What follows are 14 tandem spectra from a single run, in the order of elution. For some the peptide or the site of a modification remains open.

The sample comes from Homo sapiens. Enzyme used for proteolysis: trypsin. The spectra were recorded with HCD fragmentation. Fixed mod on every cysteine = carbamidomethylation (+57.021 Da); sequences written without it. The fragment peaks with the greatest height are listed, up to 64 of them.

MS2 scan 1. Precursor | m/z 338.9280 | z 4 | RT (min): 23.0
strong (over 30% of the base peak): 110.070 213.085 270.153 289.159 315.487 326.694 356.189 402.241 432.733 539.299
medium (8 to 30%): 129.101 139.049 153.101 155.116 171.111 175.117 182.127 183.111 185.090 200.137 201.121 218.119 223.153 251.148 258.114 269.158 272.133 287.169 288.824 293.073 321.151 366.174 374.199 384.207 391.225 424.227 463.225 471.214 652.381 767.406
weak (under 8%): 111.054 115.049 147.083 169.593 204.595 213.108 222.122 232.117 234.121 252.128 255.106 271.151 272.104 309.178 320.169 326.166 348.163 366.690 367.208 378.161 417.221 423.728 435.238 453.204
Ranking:
1. KASSN(+0.98)PDLHLNR, 70%
2. KASSNPDLHLNR selected as M+1, 30%
Neutral mass: 1351.683 Da
Fragment ions, taking the likeliest candidate:
  110.070 immonium H
  175.117 y1
  182.127 b2-H2O
  183.111 b2-NH3
  185.090 internal N(+0.98)P-CO
  200.137 b2
  213.085 internal N(+0.98)P
  223.153 internal LH-CO
  251.148 internal LH
  269.158 b3-H2O
  270.153 y4++
  272.133 y2-NH3
  287.169 b3
  288.824 y7+++
  289.159 y2
  326.166 internal PDL
  326.694 y5++
  356.189 b4-H2O
  366.174 internal DLH
  374.199 b4
  384.207 y6++
  402.241 y3
  423.728 y7-H2O++
  432.733 y7++
  463.225 internal PDLH
  471.214 b5-H2O
  539.299 y4
  652.381 y5
  767.406 y6

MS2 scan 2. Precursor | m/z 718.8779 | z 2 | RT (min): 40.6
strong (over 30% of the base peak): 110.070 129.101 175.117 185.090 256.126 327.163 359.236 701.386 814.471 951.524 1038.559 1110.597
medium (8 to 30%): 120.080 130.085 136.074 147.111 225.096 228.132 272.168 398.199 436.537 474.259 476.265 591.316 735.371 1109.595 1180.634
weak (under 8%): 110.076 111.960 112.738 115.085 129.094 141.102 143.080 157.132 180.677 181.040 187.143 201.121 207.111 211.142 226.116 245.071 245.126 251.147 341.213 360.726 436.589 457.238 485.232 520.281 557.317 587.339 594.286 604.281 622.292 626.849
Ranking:
1. (+43.01)-AAAAASHLNLDALR, 99%
Matched intensity: 43%
Neutral mass: 1435.741 Da
Order not shown by the fragments: A1-A3, A12-L13
Fragment ions:
  110.070 immonium H
  175.117 y1
  341.213 internal LNL
  359.236 y3
  457.238 y4-NH3
  474.259 y4
  476.265 y8++
  587.339 y5
  701.386 y6
  814.471 y7
  951.524 y8
  1038.559 y9
  1109.595 y10
  1110.597 y10 M+1
  1180.634 y11

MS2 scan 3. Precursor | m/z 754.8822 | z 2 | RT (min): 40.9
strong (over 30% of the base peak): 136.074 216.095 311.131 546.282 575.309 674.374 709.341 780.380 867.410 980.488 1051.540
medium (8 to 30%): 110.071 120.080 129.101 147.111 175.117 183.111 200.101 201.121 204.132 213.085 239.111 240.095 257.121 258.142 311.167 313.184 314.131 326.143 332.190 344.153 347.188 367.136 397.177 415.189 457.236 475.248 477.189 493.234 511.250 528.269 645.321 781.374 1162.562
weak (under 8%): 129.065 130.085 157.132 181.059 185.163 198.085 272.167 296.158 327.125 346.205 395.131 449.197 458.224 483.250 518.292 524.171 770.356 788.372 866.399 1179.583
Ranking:
1. ISQQALSAYAQAEK selected as M+1, 90%
Matched intensity: 63%
Neutral mass: 1507.750 Da (M+1 peak)
Order not shown by the fragments: I1-S2, A12-E13
Fragment ions:
  129.101 y1-H2O
  130.085 y1-NH3
  136.074 immonium Y
  147.111 y1
  183.111 b2-H2O
  198.085 internal SQ-H2O
  200.101 internal QA
  201.121 b2
  216.095 internal SQ
  257.121 internal QQ
  258.142 y2-H2O
  311.167 b3-H2O
  313.184 internal QAL
  326.143 internal SQQ-H2O
  344.153 internal SQQ
  347.188 y3
  415.189 internal SQQA
  457.236 b4
  458.224 y4-NH3
  475.248 y4
  511.250 b5-NH3
  528.269 b5
  546.282 y5
  645.321 y12-H2O++
  709.341 y6
  780.380 y7
  867.410 y8
  980.488 y9
  1051.540 y10
  1162.562 y11-NH3
  1179.583 y11

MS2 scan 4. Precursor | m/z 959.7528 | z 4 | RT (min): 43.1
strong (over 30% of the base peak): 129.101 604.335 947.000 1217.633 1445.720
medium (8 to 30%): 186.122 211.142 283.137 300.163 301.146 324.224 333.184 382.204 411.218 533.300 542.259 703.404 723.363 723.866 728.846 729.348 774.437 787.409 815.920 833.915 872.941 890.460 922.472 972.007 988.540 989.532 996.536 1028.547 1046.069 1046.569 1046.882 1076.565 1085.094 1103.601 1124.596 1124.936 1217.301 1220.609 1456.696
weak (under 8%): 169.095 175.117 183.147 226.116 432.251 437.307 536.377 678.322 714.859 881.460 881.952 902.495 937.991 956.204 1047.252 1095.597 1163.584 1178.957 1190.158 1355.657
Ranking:
1. GKDYSFSSVRVETPLLLVVNGKPQGSSSQAVATVASR selected as M+1, 90%
Matched intensity: 88%
Neutral mass: 3834.982 Da (M+1 peak)
Order not shown by the fragments: G1-K2, V9-E12, P14-L15, P23-Q24, A35-S36
Fragment ions:
  169.095 b2-NH3
  175.117 y1
  183.147 internal PL-CO
  186.122 b2
  211.142 internal PL
  226.116 internal PQ
  283.137 b3-H2O
  300.163 internal NGK
  301.146 b3
  324.224 internal PLL
  333.184 y3
  432.251 y4
  437.307 internal PLLL
  533.300 y5
  536.377 internal PLLLV
  604.335 y6
  678.322 b12++
  703.404 y7
  714.859 y15-NH3++
  723.363 y15++
  723.866 y15++ M+1
  728.846 b13++
  729.348 b13++ M+1
  774.437 y8
  787.409 y16++
  815.920 y17++
  833.915 b15++
  872.941 y18++
  881.460 b16-H2O++
  881.952 b16-NH3++
  890.460 b16++
  902.495 y9
  922.472 y19++
  937.991 b17-H2O++
  947.000 b17++
  972.007 y20++
  988.540 y29+++
  989.532 y10
  996.536 b18++
  1028.547 y21++
  1046.069 b19++
  1046.569 y31+++
  1076.565 y11
  1085.094 y22++
  1095.597 y32+++
  1124.596 y33+++
  1124.936 y33+++ M+1
  1163.584 y12
  1178.957 y34+++
  1190.158 y24++
  1217.301 y35+++
  1217.633 y35+++ M+1
  1220.609 y13
  1355.657 b12
  1445.720 y15
  1456.696 b13

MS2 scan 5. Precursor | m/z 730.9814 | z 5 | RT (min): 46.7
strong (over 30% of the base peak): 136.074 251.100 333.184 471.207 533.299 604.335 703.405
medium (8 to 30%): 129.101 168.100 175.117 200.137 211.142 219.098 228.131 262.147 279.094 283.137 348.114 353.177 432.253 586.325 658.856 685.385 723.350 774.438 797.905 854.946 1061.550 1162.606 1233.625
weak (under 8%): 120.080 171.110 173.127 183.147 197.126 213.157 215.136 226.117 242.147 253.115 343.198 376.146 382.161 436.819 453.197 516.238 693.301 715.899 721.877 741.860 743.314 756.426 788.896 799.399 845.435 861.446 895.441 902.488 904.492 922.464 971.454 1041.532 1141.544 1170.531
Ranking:
1. DYSFSSVRVETPLLLVVN(+0.98)GKPQGSSSQAVATVASR, 45%
2. DYSFSSVRVETPLLLVVNGKPQGSSSQAVATVASR selected as M+1, 40%
Neutral mass: 3649.871 Da
Fragment ions, taking the likeliest candidate:
  120.080 immonium F
  136.074 immonium Y
  171.110 internal AV
  175.117 y1
  183.147 internal PL-CO
  211.142 internal PL
  213.157 internal LV
  226.117 internal PQ
  242.147 internal AVA
  251.100 a2
  262.147 y2
  279.094 b2
  283.137 internal PQG
  333.184 y3
  343.198 y7-H2O++
  348.114 b3-H2O
  432.253 y4
  533.299 y5
  586.325 y6-H2O
  604.335 y6
  703.405 y7
  756.426 y8-H2O
  774.438 y8
  788.896 b14-H2O++
  797.905 b14++
  845.435 b15-H2O++
  902.488 y9
  1170.531 b10

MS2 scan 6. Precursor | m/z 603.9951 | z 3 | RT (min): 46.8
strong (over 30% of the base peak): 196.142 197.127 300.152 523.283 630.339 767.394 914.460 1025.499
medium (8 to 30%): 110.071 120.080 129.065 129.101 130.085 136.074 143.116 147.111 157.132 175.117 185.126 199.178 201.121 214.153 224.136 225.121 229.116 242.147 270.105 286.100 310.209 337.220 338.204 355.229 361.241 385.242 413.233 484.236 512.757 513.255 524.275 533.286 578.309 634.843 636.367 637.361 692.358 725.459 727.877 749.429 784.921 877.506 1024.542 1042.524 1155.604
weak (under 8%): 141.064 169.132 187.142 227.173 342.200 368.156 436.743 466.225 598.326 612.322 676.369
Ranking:
1. QLLADIIQFHPGDTLK selected as M+1, 90%
Matched intensity: 76%
Neutral mass: 1808.963 Da (M+1 peak)
Order not shown by the fragments: Q1-L2, G12-D13, T14-L15
Fragment ions:
  110.071 immonium H
  120.080 immonium F
  129.101 y1-H2O
  130.085 y1-NH3
  147.111 y1
  157.132 internal LA-CO
  185.126 internal LA
  199.178 internal LL-CO
  201.121 internal DI-CO
  214.153 a2
  224.136 b2-H2O
  225.121 b2-NH3
  227.173 internal LL
  229.116 internal DI
  242.147 b2
  270.105 internal PGD
  300.152 internal LAD
  337.220 b3-H2O
  338.204 b3-NH3
  342.200 internal DII
  355.229 b3
  361.241 y3
  413.233 internal LLAD
  484.236 internal PGDTL
  512.757 y9-H2O++
  513.255 y9-NH3++
  523.283 b5-H2O
  533.286 y5
  578.309 y10++
  612.322 y6-H2O
  630.339 y6
  634.843 y11++
  636.367 b6-H2O
  692.358 y12++
  727.877 y13++
  767.394 y7
  877.506 b8-H2O
  914.460 y8
  1025.499 y9-NH3
  1042.524 y9
  1155.604 y10

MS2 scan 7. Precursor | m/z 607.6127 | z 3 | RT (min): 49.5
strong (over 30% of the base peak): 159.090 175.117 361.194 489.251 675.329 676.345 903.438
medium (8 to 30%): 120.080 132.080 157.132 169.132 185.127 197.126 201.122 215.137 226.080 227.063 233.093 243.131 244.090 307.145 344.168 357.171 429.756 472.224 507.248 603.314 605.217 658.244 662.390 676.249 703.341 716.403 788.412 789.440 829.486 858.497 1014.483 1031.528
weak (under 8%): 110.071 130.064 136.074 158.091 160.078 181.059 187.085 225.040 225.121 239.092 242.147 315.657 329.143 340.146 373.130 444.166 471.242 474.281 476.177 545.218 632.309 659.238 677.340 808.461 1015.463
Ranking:
1. MTDQEAIQDLWQWR selected as M+1, 60%
2. MTDQEAIQ(+0.98)DLWQWR, 30%
Neutral mass: 1819.816 Da (M+1 peak)
Fragment ions, taking the likeliest candidate:
  157.132 internal AI-CO
  158.091 y1-NH3
  159.090 immonium W
  175.117 y1
  185.127 internal AI
  233.093 b2
  242.147 internal IQ
  244.090 internal DQ
  329.143 internal QEA
  344.168 y2-NH3
  357.171 internal IQD
  361.194 y2
  373.130 internal DQE
  444.166 internal DQEA
  471.242 y3-H2O
  472.224 y3-NH3
  476.177 b4
  489.251 y3
  507.248 y7-H2O++
  605.217 b5
  658.244 b6-H2O
  675.329 y4
  676.249 b6
  788.412 y5
  903.438 y6

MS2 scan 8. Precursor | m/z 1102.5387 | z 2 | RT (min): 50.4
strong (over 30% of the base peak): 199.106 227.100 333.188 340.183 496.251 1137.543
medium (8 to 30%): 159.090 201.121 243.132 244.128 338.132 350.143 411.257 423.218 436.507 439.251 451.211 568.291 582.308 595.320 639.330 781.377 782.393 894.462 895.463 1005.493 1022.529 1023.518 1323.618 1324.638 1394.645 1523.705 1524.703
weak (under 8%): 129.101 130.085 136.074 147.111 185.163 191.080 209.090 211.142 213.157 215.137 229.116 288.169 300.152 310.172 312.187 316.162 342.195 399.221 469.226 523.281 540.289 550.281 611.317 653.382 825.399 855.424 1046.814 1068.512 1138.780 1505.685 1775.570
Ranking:
1. LEPELVEAWN(+0.98)QLGEVYWK, 90%
2. LEPELVEAWNQ(+0.98)LGEVYWK, 10%
Matched intensity: 77%
Neutral mass: 2203.063 Da
Order not shown by the fragments: L1-E2, G13-E14
Fragment ions, taking the likeliest candidate:
  129.101 y1-H2O
  130.085 y1-NH3
  136.074 immonium Y
  147.111 y1
  159.090 immonium W
  185.163 internal LV-CO
  199.106 internal EP-CO
  201.121 internal VE-CO
  209.090 internal EP-H2O
  213.157 internal LV
  215.137 a2
  227.100 internal EP
  229.116 internal VE
  243.132 b2
  300.152 internal VEA
  312.187 a3
  316.162 y2-NH3
  333.188 y2
  340.183 b3
  399.221 internal LGEV
  439.251 internal PELV
  451.211 b4-H2O
  469.226 b4
  496.251 y3
  568.291 internal PELVE
  582.308 b5
  595.320 y4
  639.330 internal PELVEA
  781.377 y6
  894.462 y7
  1005.493 y8-NH3
  1022.529 y8
  1137.543 y9
  1323.618 y10
  1394.645 y11
  1505.685 y12-H2O
  1523.705 y12
  1524.703 y12 M+1

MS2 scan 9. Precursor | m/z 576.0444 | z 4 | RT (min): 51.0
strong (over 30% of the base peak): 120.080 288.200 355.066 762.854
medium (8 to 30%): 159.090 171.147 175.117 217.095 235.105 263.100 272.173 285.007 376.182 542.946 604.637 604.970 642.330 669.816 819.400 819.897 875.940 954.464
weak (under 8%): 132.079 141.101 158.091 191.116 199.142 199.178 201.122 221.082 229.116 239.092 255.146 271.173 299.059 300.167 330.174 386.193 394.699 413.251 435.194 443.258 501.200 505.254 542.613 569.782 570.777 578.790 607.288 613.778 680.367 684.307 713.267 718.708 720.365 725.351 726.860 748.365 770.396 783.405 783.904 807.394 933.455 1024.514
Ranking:
1. FDLLWLIQDRPDRDNDLR selected as M+1, 65%
2. FDLLWLIQ(+0.98)DRPDRDNDLR, 25%
Neutral mass: 2300.148 Da (M+1 peak)
Fragment ions, taking the likeliest candidate:
  120.080 immonium F
  158.091 y1-NH3
  159.090 immonium W
  175.117 y1
  201.122 internal DL-CO
  229.116 internal DL
  235.105 a2
  263.100 b2
  271.173 y2-NH3
  272.173 internal LW-CO
  288.200 y2
  300.167 internal LW
  376.182 b3
  386.193 y9+++
  394.699 y6++
  413.251 internal LLW
  501.200 internal DRDN
  542.613 y13+++
  542.946 y13+++ M+1
  569.782 y9-H2O++
  578.790 y9++
  604.637 y14+++
  604.970 y14+++ M+1
  642.330 y15+++
  748.365 y12-NH3++

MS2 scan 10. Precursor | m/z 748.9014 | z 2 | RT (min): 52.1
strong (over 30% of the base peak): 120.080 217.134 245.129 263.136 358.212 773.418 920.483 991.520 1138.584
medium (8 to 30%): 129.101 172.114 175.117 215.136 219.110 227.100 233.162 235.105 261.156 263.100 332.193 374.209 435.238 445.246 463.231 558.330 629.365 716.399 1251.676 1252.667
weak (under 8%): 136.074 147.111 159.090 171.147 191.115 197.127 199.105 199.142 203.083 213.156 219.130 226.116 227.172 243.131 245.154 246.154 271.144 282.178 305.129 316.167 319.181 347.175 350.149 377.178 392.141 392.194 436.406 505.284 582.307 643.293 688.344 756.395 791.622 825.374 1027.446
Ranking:
1. MILFAFGSALAQAR selected as M+1, 90%
Matched intensity: 71%
Neutral mass: 1495.788 Da (M+1 peak)
Order not shown by the fragments: M1-I2
Fragment ions:
  120.080 immonium F
  175.117 y1
  191.115 internal FA-CO
  217.134 a2
  219.110 internal FA
  227.172 internal IL
  233.162 internal LF-CO
  245.129 b2
  246.154 y2
  261.156 internal LF
  332.193 internal LFA
  358.212 b3
  374.209 y3
  445.246 y4
  505.284 b4
  558.330 y5
  629.365 y6
  716.399 y7
  756.395 y8-NH3
  773.418 y8
  920.483 y9
  991.520 y10
  1138.584 y11
  1251.676 y12

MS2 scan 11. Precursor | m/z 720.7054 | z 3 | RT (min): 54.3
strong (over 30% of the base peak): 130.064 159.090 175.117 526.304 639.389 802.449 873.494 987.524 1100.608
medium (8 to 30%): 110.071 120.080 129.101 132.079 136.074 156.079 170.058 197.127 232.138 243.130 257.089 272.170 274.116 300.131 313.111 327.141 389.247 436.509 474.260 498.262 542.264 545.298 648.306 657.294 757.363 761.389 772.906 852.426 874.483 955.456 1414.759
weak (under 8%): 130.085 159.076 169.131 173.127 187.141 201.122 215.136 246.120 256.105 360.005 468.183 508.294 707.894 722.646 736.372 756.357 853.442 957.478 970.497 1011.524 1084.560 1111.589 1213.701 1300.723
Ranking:
1. WSAGTLENSILNAYLHTIR selected as M+1, 65%
2. WSAGTLEN(+0.98)SILNAYLHTIR, 25%
Neutral mass: 2159.094 Da (M+1 peak)
Fragment ions, taking the likeliest candidate:
  110.071 immonium H
  136.074 immonium Y
  159.076 internal SA
  159.090 immonium W
  173.127 internal SI-CO
  175.117 y1
  187.141 internal TL-CO
  197.127 internal TL-H2O
  201.122 internal SI
  215.136 internal TL
  243.130 internal LE
  246.120 a2
  256.105 b2-H2O
  274.116 b2
  327.141 b3-H2O
  389.247 y3
  508.294 y4-H2O
  526.304 y4
  639.389 y5
  707.894 y12++
  802.449 y6
  873.494 y7
  970.497 y8-NH3
  987.524 y8
  1100.608 y9
  1213.701 y10
  1300.723 y11
  1414.759 y12

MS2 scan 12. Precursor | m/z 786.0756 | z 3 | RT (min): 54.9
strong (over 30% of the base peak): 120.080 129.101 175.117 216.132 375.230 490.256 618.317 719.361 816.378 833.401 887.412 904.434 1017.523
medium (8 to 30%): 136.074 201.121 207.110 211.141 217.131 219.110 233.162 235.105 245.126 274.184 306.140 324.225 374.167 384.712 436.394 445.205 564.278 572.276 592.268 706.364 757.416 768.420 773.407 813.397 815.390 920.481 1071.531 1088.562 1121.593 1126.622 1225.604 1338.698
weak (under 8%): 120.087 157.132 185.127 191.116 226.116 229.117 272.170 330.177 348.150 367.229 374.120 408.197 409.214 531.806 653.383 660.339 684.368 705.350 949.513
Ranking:
1. LSKPFEAFLSFALANTQDTVR selected as M+1, 90%
Matched intensity: 74%
Neutral mass: 2355.205 Da (M+1 peak)
Order not shown by the fragments: L1-S2, K3-A7, L9-F11
Fragment ions:
  120.080 immonium F
  157.132 internal AL-CO
  175.117 y1
  185.127 internal AL
  191.116 internal AF-CO
  201.121 b2
  207.110 internal SF-CO
  216.132 internal SK
  217.131 internal PF-CO
  219.110 internal AF
  235.105 internal SF
  245.126 internal PF
  274.184 y2
  306.140 internal SFA
  348.150 internal FEA
  374.167 internal PFE
  375.230 y3
  408.197 y7-H2O++
  445.205 internal PFEA
  490.256 y4
  592.268 internal PFEAF
  618.317 y5
  684.368 b6-H2O
  705.350 internal PFEAFL
  719.361 y6
  773.407 b7
  815.390 y7-H2O
  816.378 y7-NH3
  833.401 y7
  887.412 y8-NH3
  904.434 y8
  920.481 b8
  1017.523 y9
  1071.531 y10-NH3
  1088.562 y10
  1338.698 b12

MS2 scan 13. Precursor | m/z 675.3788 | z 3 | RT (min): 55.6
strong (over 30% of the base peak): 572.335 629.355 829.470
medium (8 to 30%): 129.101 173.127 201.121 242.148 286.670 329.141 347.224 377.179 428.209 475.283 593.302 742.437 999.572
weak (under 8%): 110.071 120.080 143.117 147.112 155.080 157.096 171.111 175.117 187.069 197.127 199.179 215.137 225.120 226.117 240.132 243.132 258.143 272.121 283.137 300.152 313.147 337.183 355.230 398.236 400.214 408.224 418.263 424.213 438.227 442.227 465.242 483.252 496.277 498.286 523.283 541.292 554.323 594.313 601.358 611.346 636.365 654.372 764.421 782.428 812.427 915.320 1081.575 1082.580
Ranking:
1. GVGDVLLQLEGISLGPGASLK selected as M+1, 90%
Matched intensity: 79%
Neutral mass: 2023.115 Da (M+1 peak)
Order not shown by the fragments: G1-V2, G3-D4, L9-E10, S19-L20
Fragment ions:
  129.101 a2
  143.117 internal GI-CO
  147.112 y1
  155.080 internal GP
  157.096 b2
  171.111 internal GI
  187.069 internal EG
  201.121 y4-NH3++
  215.137 internal LE-CO
  225.120 internal LE-H2O
  226.117 internal PGA
  240.132 internal GIS-H2O
  242.148 internal LQ
  243.132 internal LE
  258.143 internal GIS
  272.121 internal VGD
  283.137 internal GPGA
  286.670 y6++
  300.152 internal LEG
  313.147 internal PGAS
  329.141 b4
  347.224 y3
  355.230 internal LLQ
  400.214 a5
  418.263 y4
  428.209 b5
  475.283 y5
  523.283 b6-H2O
  541.292 b6
  554.323 y6-H2O
  572.335 y6
  611.346 y7-H2O
  629.355 y7
  636.365 b7-H2O
  654.372 b7
  742.437 y8
  764.421 b8-H2O
  782.428 b8
  829.470 y9
  999.572 y11
  1081.575 b11
  1082.580 b11 M+1

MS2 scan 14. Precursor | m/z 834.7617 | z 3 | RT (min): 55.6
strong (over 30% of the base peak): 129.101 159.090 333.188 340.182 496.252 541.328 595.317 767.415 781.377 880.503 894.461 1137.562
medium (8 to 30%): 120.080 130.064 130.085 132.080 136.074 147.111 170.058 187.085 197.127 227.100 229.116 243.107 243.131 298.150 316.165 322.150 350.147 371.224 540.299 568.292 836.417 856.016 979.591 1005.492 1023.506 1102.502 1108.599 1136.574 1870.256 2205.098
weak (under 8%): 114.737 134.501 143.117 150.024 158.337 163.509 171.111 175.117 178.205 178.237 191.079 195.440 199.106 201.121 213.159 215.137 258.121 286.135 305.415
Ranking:
1. AVKLEPELVEAWNQ(+0.98)LGEVYWK, 60%
2. AVKLEPELVEAWN(+0.98)QLGEVYWK, 20%
3. AVKLEPELVEAWNQLGEVYWK selected as M+1, 15%
Neutral mass: 2501.263 Da
Fragment ions, taking the likeliest candidate:
  129.101 y1-H2O
  130.085 y1-NH3
  136.074 immonium Y
  143.117 a2
  147.111 y1
  159.090 immonium W
  171.111 b2
  199.106 internal EP-CO
  201.121 internal VE-CO
  213.159 internal LV
  215.137 internal LE-CO
  227.100 internal EP
  229.116 internal VE
  243.131 internal LE
  258.121 internal AW
  286.135 internal GEV
  316.165 y2-NH3
  322.150 internal YW-CO
  333.188 y2
  340.182 internal LEP
  350.147 internal YW
  371.224 internal KLE
  496.252 y3
  541.328 b5
  568.292 internal PELVE
  595.317 y4
  767.415 b7
  781.377 y6
  880.503 b8
  894.461 y7
  1005.492 y8-H2O
  1023.506 y8